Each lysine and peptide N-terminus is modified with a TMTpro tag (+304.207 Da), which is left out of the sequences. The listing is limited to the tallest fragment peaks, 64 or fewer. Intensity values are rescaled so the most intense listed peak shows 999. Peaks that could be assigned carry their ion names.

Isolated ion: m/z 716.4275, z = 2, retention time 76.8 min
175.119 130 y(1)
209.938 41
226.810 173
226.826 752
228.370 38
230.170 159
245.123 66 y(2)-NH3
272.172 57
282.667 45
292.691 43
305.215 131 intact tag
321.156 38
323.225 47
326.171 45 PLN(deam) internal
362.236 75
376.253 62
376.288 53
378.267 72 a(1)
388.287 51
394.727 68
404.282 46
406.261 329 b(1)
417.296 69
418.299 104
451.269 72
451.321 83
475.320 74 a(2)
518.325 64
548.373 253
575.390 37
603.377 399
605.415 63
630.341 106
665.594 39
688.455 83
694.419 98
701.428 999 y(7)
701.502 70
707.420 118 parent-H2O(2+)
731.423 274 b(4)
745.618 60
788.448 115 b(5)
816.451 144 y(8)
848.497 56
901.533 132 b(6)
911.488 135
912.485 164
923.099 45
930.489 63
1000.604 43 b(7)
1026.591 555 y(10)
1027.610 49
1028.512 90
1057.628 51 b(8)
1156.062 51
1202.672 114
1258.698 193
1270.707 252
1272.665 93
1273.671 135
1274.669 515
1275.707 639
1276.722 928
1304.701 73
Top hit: TPLN(deam)GIVGLSR
Estimated probability: 99%
Mods: deamidation on N4; Molecular formula: C57[13C]7H111N15[15N]2O19; Precursor mass error: -0.9 ppm; Stretches of unproven order: P2-L3, L9-S10

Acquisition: Digestion of the proteins employed trypsin. MS/MS acquired on Orbitrap Fusion Lumos.